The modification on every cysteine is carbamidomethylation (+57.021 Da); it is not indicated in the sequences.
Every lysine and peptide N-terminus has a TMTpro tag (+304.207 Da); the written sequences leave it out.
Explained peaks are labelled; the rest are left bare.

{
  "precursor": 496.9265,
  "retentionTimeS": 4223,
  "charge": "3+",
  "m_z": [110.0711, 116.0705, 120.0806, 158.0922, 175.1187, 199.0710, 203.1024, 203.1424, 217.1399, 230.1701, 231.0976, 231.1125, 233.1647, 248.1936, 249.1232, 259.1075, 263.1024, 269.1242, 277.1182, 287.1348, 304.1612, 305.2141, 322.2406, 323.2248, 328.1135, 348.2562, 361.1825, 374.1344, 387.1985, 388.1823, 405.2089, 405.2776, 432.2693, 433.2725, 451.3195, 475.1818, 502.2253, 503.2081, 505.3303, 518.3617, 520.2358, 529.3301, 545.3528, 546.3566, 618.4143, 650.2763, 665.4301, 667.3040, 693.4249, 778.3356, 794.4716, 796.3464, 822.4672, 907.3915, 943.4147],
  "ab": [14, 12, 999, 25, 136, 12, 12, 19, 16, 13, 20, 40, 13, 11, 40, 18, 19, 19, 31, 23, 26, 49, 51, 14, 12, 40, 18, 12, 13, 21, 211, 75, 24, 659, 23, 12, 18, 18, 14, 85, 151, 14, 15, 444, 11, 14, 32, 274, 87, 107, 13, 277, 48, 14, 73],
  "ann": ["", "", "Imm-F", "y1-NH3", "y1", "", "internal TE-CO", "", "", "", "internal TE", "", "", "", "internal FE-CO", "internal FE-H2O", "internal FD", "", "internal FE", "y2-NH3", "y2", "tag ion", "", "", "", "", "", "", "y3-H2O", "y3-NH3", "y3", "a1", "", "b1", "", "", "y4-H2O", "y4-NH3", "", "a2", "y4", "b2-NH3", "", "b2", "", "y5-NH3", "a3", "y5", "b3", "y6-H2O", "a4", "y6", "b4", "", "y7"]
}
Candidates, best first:
#1 QLFEFDTER	firm
Precursor error: -0.3 ppm | Bonds covered: 8 of 8 | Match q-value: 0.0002 | Source protein: Cortactin-binding protein 2 (Cttnbp2, Q2IBD4) | Organism: Rattus norvegicus

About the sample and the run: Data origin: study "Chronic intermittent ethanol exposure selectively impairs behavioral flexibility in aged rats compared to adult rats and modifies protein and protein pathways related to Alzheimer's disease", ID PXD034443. The biological source of the sample is Rattus norvegicus. Conditions of this sample: material: hippocampus; time: aged (70 weeks old at start); tmt mix: ethanol gavage and water gavage rats; fraction: 23. Cleavage enzyme: trypsin. Instrument | Q Exactive HF.